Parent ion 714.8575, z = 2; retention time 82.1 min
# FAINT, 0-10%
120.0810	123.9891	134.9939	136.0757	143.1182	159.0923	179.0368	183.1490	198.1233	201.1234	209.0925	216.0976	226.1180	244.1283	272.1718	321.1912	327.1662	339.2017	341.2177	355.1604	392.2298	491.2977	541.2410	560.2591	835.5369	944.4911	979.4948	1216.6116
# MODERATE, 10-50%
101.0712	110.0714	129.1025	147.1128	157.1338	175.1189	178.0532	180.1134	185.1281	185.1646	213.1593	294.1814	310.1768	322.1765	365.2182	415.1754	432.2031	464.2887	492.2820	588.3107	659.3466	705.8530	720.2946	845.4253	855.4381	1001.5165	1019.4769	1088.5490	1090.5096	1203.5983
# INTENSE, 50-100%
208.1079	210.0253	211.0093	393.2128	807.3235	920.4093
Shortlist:
1. QPLAVLSC(+57.02)QPC(+57.02)R (high, 99%)
Modified residues: carbamidomethylation on C8 and carbamidomethylation on C11
Molecular formula: C59H101N19O18S2
Precursor error: -0.6 ppm
Bond coverage: 9 of 11
Protein: tRNA pseudouridine synthase A-like protein (LtaPh_1909300, A0A640KFM5)
Species: Leishmania tarentolae
Stretches of unproven order: Q1-P2, P10-C11
Assigned peaks: 101.0712: a1, 157.1338: internal LA-28, 175.1189: y1, 185.1281: internal LA, 198.1233: a2, 201.1234: internal LS, 208.1079: b2-18, 209.0925: b2-17, 226.1180: b2, 321.1912: b3-18, 322.1765: b3-17, 339.2017: b3, 392.2298: b4-18, 393.2128: b4-17, 415.1754: y3-17, 432.2031: y3, 491.2977: b5-18, 492.2820: b5-17, 560.2591: y4, 705.8530: parent-18(2+), 720.2946: y5, 807.3235: y6, 920.4093: y7, 979.4948: b9-18, 1019.4769: y8, 1090.5096: y9, 1203.5983: y10
Looks chimeric with: LVQSGVWAPTASGR [z=2] - 213.1593: b2, 341.2177: b3, 588.3107: y6, 659.3466: y7, 845.4253: y8, 944.4911: y9, 1001.5165: y10, 1088.5490: y11, 1216.6116: y12

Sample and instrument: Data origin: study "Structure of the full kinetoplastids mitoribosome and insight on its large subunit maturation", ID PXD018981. The study's record names Leishmania tarentolae and Trypanosoma cruzi cruzi. Enzyme: trypsin. Run on Q Exactive, fragmented with HCD.